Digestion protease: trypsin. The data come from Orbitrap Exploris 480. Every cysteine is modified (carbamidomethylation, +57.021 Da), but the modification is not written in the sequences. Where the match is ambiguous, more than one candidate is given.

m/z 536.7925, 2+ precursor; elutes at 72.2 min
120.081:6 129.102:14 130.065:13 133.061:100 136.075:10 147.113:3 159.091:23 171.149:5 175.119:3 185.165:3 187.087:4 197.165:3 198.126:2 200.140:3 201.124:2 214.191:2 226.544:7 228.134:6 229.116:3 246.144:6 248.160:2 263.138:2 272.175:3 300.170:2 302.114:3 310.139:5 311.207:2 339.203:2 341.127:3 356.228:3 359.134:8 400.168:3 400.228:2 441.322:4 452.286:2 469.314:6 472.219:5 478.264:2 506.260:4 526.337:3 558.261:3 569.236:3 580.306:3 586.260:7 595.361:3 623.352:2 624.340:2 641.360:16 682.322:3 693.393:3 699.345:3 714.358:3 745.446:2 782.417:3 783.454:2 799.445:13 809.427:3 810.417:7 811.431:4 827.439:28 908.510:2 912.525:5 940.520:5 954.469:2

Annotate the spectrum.
- 133.061: y1
- 159.091: W immonium
- 214.191: a2
- 228.134: y2-H2O
- 229.116: y2-NH3
- 246.144: y2
- 272.175: internal WI-CO
- 300.170: internal WI
- 302.114: internal DW
- 339.203: b3-NH3
- 356.228: b3
- 359.134: internal GDW
- 452.286: b4-NH3
- 469.314: b4
- 472.219: internal IGDW
- 526.337: b5
- 586.260: y5-H2O
- 623.352: b6-H2O
- 624.340: b6-NH3
- 641.360: b6
- 699.345: y6-H2O
- 799.445: a7
- 809.427: b7-H2O
- 810.417: b7-NH3
- 827.439: b7
- 912.525: a8
- 940.520: b8

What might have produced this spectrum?
1. KINIGDWIN | 0.99